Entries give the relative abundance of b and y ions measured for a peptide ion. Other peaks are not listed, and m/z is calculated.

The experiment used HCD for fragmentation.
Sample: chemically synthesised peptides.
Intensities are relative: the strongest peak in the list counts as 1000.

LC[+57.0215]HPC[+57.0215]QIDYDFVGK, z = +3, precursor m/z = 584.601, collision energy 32
<pre>
147.11 562 = y(1)
204.13 705 = y(2)
254.62 18 = b(4)++
303.20 298 = y(3)
334.64 89 = b(5)++
364.68 19 = y(6)++
398.67 224 = b(6)++
411.18 577 = b(3)
422.20 8 = y(7)++
450.27 315 = y(4)
455.21 106 = b(7)++
512.72 72 = b(8)++
565.30 453 = y(5)
594.25 51 = b(9)++
668.26 324 = b(5)
671.31 13 = y(11)++
728.36 380 = y(6)
739.84 14 = y(12)++
796.32 612 = b(6)
803.34 62 = b(13)++
819.86 135 = y(13)++
843.39 1000 = y(7)
909.41 41 = b(7)
956.47 233 = y(8)
1024.43 72 = b(8)
1084.53 4 = y(9)
1341.61 44 = y(11)
</pre>

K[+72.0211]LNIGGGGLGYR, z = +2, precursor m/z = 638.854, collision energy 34
<pre>
175.12 285 = y(1)
314.21 332 = b(2)
338.18 25 = y(2)
395.20 39 = y(3)
428.25 464 = b(3)
508.29 24 = y(4)
541.33 56 = b(4)
565.31 25 = y(5)
622.33 53 = y(6)
679.35 173 = y(7)
736.37 1000 = y(8)
849.46 343 = y(9)
963.50 867 = y(10)
1076.58 184 = y(11)
</pre>

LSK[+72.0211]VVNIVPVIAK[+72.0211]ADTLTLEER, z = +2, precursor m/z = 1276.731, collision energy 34
<pre>
175.12 94 = y(1)
201.12 24 = b(2)
304.16 84 = y(2)
401.24 214 = b(3)
433.20 36 = y(3)
500.31 179 = b(4)
546.29 29 = y(4)
599.38 76 = b(5)
647.34 51 = y(5)
713.42 95 = b(6)
760.42 28 = y(6)
826.50 155 = b(7)
861.47 251 = y(7)
925.57 34 = b(8)
976.49 59 = y(8)
1047.53 89 = y(9)
1247.65 72 = y(10)
1318.68 127 = y(11)
1431.77 75 = y(12)
1530.84 35 = y(13)
1627.89 1000 = y(14)
1726.96 295 = y(15)
1840.04 41 = y(16)
1954.09 82 = y(17)
</pre>

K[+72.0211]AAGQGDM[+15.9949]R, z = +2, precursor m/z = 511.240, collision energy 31
<pre>
175.12 214 = y(1)
272.16 970 = b(2)
322.15 389 = y(2)
343.20 491 = b(3)
494.20 558 = y(4)
528.28 68 = b(5)
622.26 210 = y(5)
679.28 718 = y(6)
750.32 1000 = y(7)
821.36 315 = y(8)
</pre>

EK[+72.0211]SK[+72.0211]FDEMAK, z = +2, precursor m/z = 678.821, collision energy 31
<pre>
147.11 324 = y(1)
218.15 490 = y(2)
330.17 234 = b(2)
349.19 219 = y(3)
417.20 111 = b(3)
470.73 5 = y(7)++
478.23 290 = y(4)
504.73 6 = b(7)++
514.24 79 = y(8)++
570.25 6 = b(8)++
593.26 400 = y(5)
617.31 21 = b(4)
740.33 768 = y(6)
879.41 13 = b(6)
940.44 231 = y(7)
1027.48 1000 = y(8)
1210.53 2 = b(9)
1227.59 2 = y(9)
</pre>